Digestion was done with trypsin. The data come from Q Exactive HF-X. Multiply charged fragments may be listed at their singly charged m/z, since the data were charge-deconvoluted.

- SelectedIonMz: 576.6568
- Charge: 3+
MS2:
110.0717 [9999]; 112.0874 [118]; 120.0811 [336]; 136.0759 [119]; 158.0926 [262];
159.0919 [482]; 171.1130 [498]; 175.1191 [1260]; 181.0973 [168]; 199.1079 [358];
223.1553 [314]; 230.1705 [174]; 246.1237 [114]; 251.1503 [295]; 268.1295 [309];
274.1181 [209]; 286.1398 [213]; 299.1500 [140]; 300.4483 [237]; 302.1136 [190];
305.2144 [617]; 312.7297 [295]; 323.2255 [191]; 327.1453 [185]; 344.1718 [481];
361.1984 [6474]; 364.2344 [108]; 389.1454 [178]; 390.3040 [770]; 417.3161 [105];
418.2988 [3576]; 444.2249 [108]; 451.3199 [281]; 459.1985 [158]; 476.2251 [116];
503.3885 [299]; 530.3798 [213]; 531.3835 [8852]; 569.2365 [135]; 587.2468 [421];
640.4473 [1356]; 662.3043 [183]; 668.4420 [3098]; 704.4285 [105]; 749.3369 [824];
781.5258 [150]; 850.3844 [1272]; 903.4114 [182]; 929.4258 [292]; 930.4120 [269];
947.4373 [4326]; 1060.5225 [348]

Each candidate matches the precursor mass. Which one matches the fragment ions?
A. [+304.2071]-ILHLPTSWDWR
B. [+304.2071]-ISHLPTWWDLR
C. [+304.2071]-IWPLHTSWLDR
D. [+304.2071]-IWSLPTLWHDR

Answer: A, [+304.2071]-ILHLPTSWDWR.

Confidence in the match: firm
Marked peaks: [(175.1191, "y1+"), (361.1984, "y2+"), (476.2251, "y3+"), (662.3043, "y4+"), (749.3369, "y5+"), (850.3844, "y6+"), (947.4373, "y7+"), (1060.5225, "y8+"), (418.2988, "b1+"), (531.3835, "b2+"), (668.4420, "b3+"), (781.5258, "b4+"), (158.0926, "y1-NH3+"), (344.1718, "y2-NH3+"), (459.1985, "y3-NH3+"), (929.4258, "y7-H2O+"), (930.4120, "y7-NH3+"), (390.3040, "a1+"), (503.3885, "a2+"), (640.4473, "a3+"), (171.1130, "int(PT-CO)"), (181.0973, "int(PT-H2O)"), (199.1079, "int(PT)"), (223.1553, "int(LH-CO)"), (246.1237, "int(SW-CO)"), (251.1503, "int(LH)"), (268.1295, "int(PTS-H2O)"), (274.1181, "int(SW)"), (286.1398, "int(PTS)"), (302.1136, "int(WD)"), (364.2344, "int(LHL)"), (389.1454, "int(SWD)"), (587.2468, "int(PTSWD)"), (110.0717, "imm(H)"), (112.0874, "imm(R-NH3)"), (159.0919, "imm(W)"), (305.2144, "tag ion")]